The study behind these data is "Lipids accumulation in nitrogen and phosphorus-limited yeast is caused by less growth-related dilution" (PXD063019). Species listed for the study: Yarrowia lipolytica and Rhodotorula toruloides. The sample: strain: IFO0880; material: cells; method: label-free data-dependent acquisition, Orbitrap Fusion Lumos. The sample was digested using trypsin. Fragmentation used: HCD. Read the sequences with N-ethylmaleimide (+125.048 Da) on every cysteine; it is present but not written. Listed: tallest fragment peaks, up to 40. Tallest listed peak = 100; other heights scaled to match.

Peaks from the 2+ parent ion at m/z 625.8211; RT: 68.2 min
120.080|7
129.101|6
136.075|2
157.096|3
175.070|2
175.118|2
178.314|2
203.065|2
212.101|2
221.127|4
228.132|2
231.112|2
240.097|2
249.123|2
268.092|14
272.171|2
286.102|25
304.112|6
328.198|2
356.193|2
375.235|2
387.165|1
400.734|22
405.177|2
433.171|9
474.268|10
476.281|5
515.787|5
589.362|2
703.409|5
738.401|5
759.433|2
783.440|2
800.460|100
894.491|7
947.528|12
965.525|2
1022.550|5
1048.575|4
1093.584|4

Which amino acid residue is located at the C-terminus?
Arginine, written R.

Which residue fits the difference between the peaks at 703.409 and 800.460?
Between the peaks lies a gap of 97.051, matching proline (P), for which the residue mass is 97.053.

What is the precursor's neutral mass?
The expression (m/z − 1.00728) × 2 evaluates to 1249.628 Da.

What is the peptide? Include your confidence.
DSTFPNLTSLR - almost certain, 99%

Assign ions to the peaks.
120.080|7 Imm-F
129.101|6 ?
136.075|2 ?
157.096|3 ?
175.070|2 a2
175.118|2 y1
178.314|2 ?
203.065|2 b2
212.101|2 internal PN
221.127|4 internal TF-28
228.132|2 internal NL
231.112|2 internal TF-18
240.097|2 ?
249.123|2 internal TF
268.092|14 ?
272.171|2 ?
286.102|25 b3-18
304.112|6 b3
328.198|2 ?
356.193|2 ?
375.235|2 y3
387.165|1 ?
400.734|22 y7^2+
405.177|2 ?
433.171|9 b4-18
474.268|10 y8^2+
476.281|5 y4
515.787|5 y9-18^2+
589.362|2 y5
703.409|5 y6
738.401|5 ?
759.433|2 ?
783.440|2 y7-17
800.460|100 y7
894.491|7 ?
947.528|12 y8
965.525|2 ?
1022.550|5 ?
1048.575|4 y9
1093.584|4 ?

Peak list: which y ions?
y1, y3, y4, y5, y6, y7, y8 and y9.

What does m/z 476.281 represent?
The peak at m/z 476.281 is y4: the last 4 residues (TSLR), charge 1+.

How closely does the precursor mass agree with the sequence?
The calculated m/z is 625.8224, so the error is -2.1 ppm.

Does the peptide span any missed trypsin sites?
None.